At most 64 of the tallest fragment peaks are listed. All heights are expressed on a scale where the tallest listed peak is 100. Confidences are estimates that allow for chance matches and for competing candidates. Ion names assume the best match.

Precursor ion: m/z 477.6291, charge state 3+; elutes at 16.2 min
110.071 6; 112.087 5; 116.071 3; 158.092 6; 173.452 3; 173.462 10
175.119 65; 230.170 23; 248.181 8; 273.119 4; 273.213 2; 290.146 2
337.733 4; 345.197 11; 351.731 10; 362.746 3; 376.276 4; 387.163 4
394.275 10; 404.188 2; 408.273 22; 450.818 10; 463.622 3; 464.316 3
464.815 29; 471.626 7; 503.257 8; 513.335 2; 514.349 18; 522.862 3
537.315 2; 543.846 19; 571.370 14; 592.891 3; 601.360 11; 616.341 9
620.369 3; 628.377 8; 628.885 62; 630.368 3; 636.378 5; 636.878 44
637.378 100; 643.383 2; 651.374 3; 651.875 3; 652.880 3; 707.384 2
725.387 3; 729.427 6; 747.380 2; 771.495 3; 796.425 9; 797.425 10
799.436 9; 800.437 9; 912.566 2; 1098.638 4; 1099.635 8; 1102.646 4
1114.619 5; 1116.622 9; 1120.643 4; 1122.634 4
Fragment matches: y1+ 175.119; y2+ 290.146; y3+ 404.188; y4+ 503.257; y5+ 616.341; y6+ 729.427; y7++ 543.846; b1+ 345.197; b2++ 351.731; b3++ 408.273; b4++ 464.815; b5++ 514.349; b6++ 571.370; b7++ 628.885; y1-NH3+ 158.092; y2-NH3+ 273.119; y3-NH3+ 387.163; b7-NH3++ 620.369; parent-H2O+++ 471.626; imm. R-NH3 112.087; intact tag 230.170
First choice: (tmt)-DK(tmt)IIVNDR, probability 99%
PTMs: a TMT 6/10/11-plex tag on the N-terminus and a TMT 6/10/11-plex tag on K2; Chemical formula: C57[13C]8H113N15[15N]2O18; Monoisotopic mass: 1429.8659 Da; Error: -0.3 ppm; Explained intensity: 48%; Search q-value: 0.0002; Precursor neutral mass: 1429.865 Da

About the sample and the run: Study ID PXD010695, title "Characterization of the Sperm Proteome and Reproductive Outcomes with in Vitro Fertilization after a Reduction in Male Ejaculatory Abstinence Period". This sample is of Homo sapiens origin. Experimental condition: material: sperm from semen; clinical group: normal. Digestion: trypsin. These are HCD spectra acquired on Orbitrap Fusion.